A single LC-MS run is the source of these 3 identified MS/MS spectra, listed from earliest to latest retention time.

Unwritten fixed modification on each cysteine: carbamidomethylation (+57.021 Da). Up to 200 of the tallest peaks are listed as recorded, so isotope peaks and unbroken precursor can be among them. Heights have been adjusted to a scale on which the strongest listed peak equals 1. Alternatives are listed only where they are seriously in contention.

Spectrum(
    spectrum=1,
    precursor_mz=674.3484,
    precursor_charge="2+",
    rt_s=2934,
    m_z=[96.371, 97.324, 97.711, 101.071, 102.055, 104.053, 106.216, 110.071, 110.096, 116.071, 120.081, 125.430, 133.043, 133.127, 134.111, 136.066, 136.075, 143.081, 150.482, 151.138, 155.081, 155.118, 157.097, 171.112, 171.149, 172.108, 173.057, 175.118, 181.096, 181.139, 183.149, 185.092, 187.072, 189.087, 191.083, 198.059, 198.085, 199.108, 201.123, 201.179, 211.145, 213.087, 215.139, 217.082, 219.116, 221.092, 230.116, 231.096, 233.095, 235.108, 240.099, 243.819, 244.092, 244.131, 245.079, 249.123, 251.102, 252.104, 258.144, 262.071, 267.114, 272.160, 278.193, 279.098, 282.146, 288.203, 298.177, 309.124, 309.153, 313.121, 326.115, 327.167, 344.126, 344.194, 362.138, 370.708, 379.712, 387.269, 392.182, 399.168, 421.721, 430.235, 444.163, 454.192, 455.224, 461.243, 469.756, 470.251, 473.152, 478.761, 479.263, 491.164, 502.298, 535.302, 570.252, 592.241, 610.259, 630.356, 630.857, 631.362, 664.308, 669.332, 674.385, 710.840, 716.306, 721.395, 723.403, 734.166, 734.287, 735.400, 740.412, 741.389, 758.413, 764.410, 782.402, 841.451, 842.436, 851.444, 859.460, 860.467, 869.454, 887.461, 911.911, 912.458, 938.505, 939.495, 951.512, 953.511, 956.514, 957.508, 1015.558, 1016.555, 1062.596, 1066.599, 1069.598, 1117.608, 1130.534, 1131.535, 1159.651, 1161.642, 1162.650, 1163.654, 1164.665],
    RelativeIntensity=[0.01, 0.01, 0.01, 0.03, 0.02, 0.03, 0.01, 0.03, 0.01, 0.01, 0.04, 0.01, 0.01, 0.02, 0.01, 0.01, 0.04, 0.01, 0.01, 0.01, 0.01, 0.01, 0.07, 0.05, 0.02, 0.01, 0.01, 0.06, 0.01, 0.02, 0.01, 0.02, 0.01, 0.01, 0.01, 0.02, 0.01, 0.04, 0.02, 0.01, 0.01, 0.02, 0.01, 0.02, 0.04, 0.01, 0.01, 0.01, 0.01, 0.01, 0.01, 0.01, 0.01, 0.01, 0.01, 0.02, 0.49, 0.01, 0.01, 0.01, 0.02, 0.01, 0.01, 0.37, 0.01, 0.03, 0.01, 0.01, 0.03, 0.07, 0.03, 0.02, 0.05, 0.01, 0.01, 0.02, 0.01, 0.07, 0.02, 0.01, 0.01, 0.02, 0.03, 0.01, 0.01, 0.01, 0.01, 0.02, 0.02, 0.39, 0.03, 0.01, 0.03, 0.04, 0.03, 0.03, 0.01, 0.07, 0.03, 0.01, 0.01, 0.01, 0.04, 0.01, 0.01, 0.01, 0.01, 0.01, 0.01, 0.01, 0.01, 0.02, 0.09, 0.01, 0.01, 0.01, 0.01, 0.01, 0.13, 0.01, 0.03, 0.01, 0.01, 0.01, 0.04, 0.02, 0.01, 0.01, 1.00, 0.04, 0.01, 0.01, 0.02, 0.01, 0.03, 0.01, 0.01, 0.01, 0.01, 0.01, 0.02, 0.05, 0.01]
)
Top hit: N[+0.9840]YIPTQQDVLR [99%]
Peak annotations:
y1 175.12
y2 288.20
y3 387.27
y4 502.30
y5 630.36
y6 758.41
y6^2+ 379.71
y7 859.46
y7^2+ 430.24
y8 956.51
y8^2+ 478.76
y9 1069.60
y9^2+ 535.30
b2 279.10
b3 392.18
y6-NH3 741.39
y6-H2O^2+ 370.71
y7-H2O 841.45
y7-NH3 842.44
y7-NH3^2+ 421.72
y8-H2O 938.51
y8-NH3 939.50
y8-H2O^2+ 469.76
y8-NH3^2+ 470.25
b2-NH3 262.07
a2 251.10
internal PT-CO 171.11
internal PT-H2O 181.10
internal IP-CO 183.15
internal PT 199.11
internal IP 211.15
internal QD 244.09
internal PTQ-H2O 309.15
internal PTQ 327.17
internal PTQQ 455.22
internal PTQQD 570.25
immonium Q 101.07
immonium Y 136.08
a2 M+1 252.10
y8^2+ M+1 479.26
y5 M+1 631.36
y7 M+1 860.47

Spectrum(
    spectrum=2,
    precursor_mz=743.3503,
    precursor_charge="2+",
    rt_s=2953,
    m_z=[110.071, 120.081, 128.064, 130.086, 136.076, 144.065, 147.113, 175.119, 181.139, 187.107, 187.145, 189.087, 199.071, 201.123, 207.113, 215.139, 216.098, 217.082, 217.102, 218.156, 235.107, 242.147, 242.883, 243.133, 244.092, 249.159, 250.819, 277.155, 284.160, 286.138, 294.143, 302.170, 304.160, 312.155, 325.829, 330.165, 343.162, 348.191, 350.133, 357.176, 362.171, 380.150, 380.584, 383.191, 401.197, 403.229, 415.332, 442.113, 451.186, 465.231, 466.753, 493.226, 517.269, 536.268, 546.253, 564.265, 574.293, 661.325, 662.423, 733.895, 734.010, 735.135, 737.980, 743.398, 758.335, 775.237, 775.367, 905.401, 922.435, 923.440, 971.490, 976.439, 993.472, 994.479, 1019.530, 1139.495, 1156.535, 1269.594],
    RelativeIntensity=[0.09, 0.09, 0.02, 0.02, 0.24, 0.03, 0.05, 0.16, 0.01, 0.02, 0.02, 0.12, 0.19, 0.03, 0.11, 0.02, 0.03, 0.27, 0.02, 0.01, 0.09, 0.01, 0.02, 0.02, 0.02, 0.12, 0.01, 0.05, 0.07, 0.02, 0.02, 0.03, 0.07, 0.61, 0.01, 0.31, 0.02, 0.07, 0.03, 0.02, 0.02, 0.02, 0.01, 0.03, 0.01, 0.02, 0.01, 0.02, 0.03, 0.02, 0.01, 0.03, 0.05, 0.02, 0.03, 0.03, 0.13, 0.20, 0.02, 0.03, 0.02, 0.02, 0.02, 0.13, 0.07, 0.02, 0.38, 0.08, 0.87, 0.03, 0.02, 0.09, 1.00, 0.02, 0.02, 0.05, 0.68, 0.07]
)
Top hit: DTLYAFNSGNVER [99%]
Peak annotations:
y1 175.12
y2 304.16
y3 403.23
y4 517.27
y5 574.29
y6 661.33
y7 775.37
y8 922.44
y9 993.47
y10 1156.54
b2 217.08
b3 330.17
b4 493.23
b5 564.27
y7-NH3 758.34
y8-NH3 905.40
y9-NH3 976.44
b2-H2O 199.07
b3-H2O 312.16
b5-H2O 546.25
a2 189.09
a3 302.17
a4 465.23
a5 536.27
internal TL-CO 187.15
internal YA-CO 207.11
internal TL 215.14
internal YA 235.11
internal LY-CO 249.16
internal LY 277.16
internal NVE 343.16
internal LYA 348.19
immonium F 120.08
immonium Y 136.08
y8 M+1 923.44
y9 M+1 994.48

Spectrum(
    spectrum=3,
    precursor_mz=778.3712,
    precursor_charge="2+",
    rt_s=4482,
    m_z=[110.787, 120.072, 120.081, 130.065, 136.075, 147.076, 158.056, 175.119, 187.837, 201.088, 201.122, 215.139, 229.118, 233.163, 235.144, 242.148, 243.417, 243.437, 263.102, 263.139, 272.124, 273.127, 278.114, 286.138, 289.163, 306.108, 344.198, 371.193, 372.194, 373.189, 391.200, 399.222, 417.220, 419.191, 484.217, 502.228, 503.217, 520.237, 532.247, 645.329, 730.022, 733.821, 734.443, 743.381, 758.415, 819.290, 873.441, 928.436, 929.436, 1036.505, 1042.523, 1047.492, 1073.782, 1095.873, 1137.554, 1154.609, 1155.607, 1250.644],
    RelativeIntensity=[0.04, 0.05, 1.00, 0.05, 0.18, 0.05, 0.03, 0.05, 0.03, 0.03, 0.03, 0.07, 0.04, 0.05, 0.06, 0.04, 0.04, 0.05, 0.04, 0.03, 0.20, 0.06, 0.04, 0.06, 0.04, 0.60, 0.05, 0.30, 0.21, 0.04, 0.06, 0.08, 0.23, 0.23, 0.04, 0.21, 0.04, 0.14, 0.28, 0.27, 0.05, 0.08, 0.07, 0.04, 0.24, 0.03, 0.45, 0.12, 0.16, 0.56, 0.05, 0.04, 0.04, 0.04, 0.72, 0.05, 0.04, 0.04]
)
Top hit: [+43.0058]-DFLTYDILDQNR [99%]
Peak annotations:
y1 175.12
y2 289.16
y3 417.22
y4 532.25
y5 645.33
y6 758.42
y7 873.44
y8 1036.51
y9 1137.55
y10 1250.64
b2 306.11
b3 419.19
b4 520.24
b4-H2O 502.23
a2 278.11
a3 391.20
internal DI-CO 201.12
internal LT 215.14
internal DI 229.12
immonium F 120.08
immonium Y 136.08

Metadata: The sample was sourced from Homo sapiens. The sample: strain: HCA2-hTert; material: primary fibroblasts; genotype: wild type; treatment: heavy SILAC labeling (13C6 Arg, 13C6 Lys); time: 4 days of labeling; medium: SILAC MEM with 15% dialyzed FBS; setting: confluent quiescent culture; fraction: 3. The spectra were recorded with HCD fragmentation.